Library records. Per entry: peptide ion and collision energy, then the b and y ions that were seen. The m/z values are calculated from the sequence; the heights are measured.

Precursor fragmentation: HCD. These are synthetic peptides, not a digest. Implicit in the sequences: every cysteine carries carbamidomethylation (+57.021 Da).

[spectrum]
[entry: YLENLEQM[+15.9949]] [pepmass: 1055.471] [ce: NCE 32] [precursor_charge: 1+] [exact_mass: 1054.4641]
m/z, intensidade, atribuição
166.053, 100.0, y1
277.155, 97.5, b2
294.112, 87.4, y2
520.240, 70.9, b4
633.324, 67.1, b5
406.197, 63.3, b3
762.367, 19.0, b6
536.238, 16.5, y4
423.154, 8.9, y3
890.425, 7.6, b7

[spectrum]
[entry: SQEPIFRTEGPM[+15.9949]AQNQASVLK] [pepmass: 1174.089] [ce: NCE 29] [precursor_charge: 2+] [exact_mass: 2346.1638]
m/z, intensidade, atribuição
1088.537, 100.0, b9
446.297, 83.3, y4
1002.023, 80.6, y18++
260.197, 58.3, y2
951.444, 47.2, b17++
1145.559, 45.8, b10
216.098, 43.1, b2
517.334, 43.1, y5
1259.641, 41.7, y12
1588.742, 38.9, b14
359.265, 37.5, y3
858.447, 33.3, b7
1101.036, 30.6, b20++
759.436, 26.4, y7
959.495, 25.0, b8
147.113, 22.2, y1
994.960, 22.2, b18++
896.954, 20.8, y16++
442.193, 19.4, b4
915.926, 19.4, b16++
1044.494, 19.4, b19++
345.140, 18.1, b3
645.393, 18.1, y6
1389.647, 18.1, b12
794.875, 16.7, b14++
1130.573, 16.7, y20++
1460.684, 15.3, b13
1901.881, 15.3, b17
702.346, 13.9, b6
887.495, 13.9, y8
958.532, 13.9, y9
1202.620, 13.9, y11

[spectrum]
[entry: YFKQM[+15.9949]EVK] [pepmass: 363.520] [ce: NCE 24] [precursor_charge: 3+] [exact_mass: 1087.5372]
m/z, intensidade, atribuição
463.244, 100.0, y7++
389.710, 48.0, y6++
650.318, 23.0, y5
246.181, 20.0, y2
147.113, 16.0, y1
522.259, 5.0, y4
284.150, 3.0, b4++
375.224, 3.0, y3
778.413, 3.0, y6
311.139, 2.0, b2
325.663, 1.0, y5++

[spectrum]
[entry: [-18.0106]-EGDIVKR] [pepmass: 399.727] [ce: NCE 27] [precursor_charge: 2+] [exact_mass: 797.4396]
m/z, intensidade, atribuição
402.282, 100.0, y3
303.214, 78.0, y2
258.187, 37.0, y4++
397.172, 31.0, b4
175.119, 28.0, y1
315.700, 11.0, y5++
515.366, 9.0, y4
284.088, 8.0, b3
344.211, 6.0, y6++
496.240, 4.0, b5
169.061, 3.0, b2
630.393, 3.0, y5

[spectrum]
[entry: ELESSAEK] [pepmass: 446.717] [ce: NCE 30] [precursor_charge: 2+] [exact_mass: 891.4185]
m/z, intensidade, atribuição
521.257, 100.0, y5
650.299, 92.0, y6
434.225, 39.0, y4
147.113, 36.0, y1
276.155, 21.0, y2
347.193, 14.0, y3
243.134, 11.0, b2

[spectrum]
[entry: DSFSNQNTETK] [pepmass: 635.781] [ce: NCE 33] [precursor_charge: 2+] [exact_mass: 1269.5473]
m/z, intensidade, atribuição
921.427, 100.0, y8
248.160, 57.0, y2
834.395, 52.0, y7
592.294, 41.0, y5
203.066, 39.0, b2
478.251, 27.0, y4
720.352, 27.0, y6
147.113, 23.0, y1
377.203, 18.0, y3
534.751, 18.0, y9++
1068.496, 15.0, y9
350.135, 12.0, b3
437.167, 10.0, b4
417.701, 6.0, y7++
461.217, 4.0, y8++
551.210, 3.0, b5
679.268, 3.0, b6

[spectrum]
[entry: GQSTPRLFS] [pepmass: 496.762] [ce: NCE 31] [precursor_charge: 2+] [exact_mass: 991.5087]
m/z, intensidade, atribuição
807.436, 100.0, y7
619.356, 65.0, y5
186.087, 32.0, b2
720.404, 23.0, y6
106.050, 5.0, y1
253.118, 5.0, y2
273.119, 5.0, b3
740.405, 4.0, b7
310.182, 3.0, y5++
522.303, 3.0, y4
627.321, 2.0, b6
887.473, 2.0, b8
404.222, 1.0, y7++

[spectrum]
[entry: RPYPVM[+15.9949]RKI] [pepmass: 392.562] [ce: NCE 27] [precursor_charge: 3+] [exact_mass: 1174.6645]
m/z, intensidade, atribuição
417.224, 100.0, b3
563.333, 28.0, y4
254.161, 22.0, b2
257.642, 12.0, b4++
662.402, 10.0, y5
380.231, 9.0, y6++
759.455, 6.0, y6
522.792, 5.0, b8++
613.346, 4.0, b5
416.298, 3.0, y3
461.763, 3.0, y7++
132.102, 2.0, y1
260.197, 2.0, y2
510.289, 2.0, y8++
209.116, 1.0, b3++

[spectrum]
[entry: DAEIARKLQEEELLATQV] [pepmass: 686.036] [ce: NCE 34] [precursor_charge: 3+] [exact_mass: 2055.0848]
m/z, intensidade, atribuição
763.396, 100.0, b13++
316.114, 73.0, b3
706.854, 69.0, b12++
118.086, 37.0, y1
187.071, 36.0, b2
246.145, 33.0, y2
819.938, 29.0, b14++
897.515, 19.0, b8
855.457, 18.0, b15++
429.198, 16.0, b4
656.336, 16.0, b6
347.193, 12.0, y3
784.431, 11.0, b7
500.235, 9.0, b5
642.333, 9.0, b11++
1025.574, 9.0, b9
577.812, 8.0, b10++
513.291, 4.0, b9++
1154.616, 4.0, b10
814.454, 3.0, y14++
905.981, 3.0, b16++

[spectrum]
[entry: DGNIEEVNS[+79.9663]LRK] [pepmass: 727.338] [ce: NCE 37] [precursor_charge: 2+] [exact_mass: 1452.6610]
m/z, intensidade, atribuição
287.099, 100.0, b3
173.056, 24.0, b2
400.183, 14.0, b4
416.298, 14.0, y3
147.113, 13.0, y1
303.214, 10.0, y2
669.824, 8.0, y11++
796.408, 5.0, y6
1054.493, 5.0, y8
529.225, 4.0, b5
925.450, 4.0, y7

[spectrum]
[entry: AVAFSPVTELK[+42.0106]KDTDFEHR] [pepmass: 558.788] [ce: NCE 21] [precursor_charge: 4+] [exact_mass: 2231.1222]
m/z, intensidade, atribuição
688.013, 100.0, y17+++
615.311, 52.0, y15+++
586.300, 44.0, y14+++
878.947, 31.0, y14++
922.463, 28.0, y15++
171.113, 26.0, b2
664.334, 26.0, y16+++
609.299, 15.0, y9++
780.886, 9.0, y12++
242.150, 6.0, b3
730.362, 3.0, y11++
830.420, 3.0, y13++
665.841, 2.0, y10++
721.036, 2.0, y18+++
235.110, 1.0, y5+++
389.218, 1.0, b4
402.685, 1.0, y6++
476.250, 1.0, b5
553.949, 1.0, y13+++
588.289, 1.0, y4
995.997, 1.0, y16++

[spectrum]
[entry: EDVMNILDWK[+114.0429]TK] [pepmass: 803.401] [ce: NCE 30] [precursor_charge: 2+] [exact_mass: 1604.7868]
m/z, intensidade, atribuição
904.489, 100.0, y6
1131.616, 55.0, y8
791.405, 51.0, y5
245.077, 48.0, b2
344.145, 42.0, b3
676.378, 34.0, y4
1017.573, 32.0, y7
1262.656, 29.0, y9
490.298, 17.0, y3
248.160, 14.0, y2
589.229, 13.0, b5
702.313, 13.0, b6
147.113, 7.0, y1
475.186, 7.0, b4
631.832, 4.0, y9++
681.366, 3.0, y10++
1361.725, 3.0, y10

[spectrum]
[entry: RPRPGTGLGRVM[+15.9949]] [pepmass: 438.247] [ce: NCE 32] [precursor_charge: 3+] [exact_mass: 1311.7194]
m/z, intensidade, atribuição
578.816, 100.0, y11++
166.053, 66.7, y1
478.244, 66.7, y4
648.350, 44.4, y6
205.635, 33.3, b3++
418.248, 33.3, b8++
446.759, 33.3, b9++
254.161, 22.2, b2
574.344, 22.2, b11++
591.328, 22.2, y5
265.122, 11.1, y2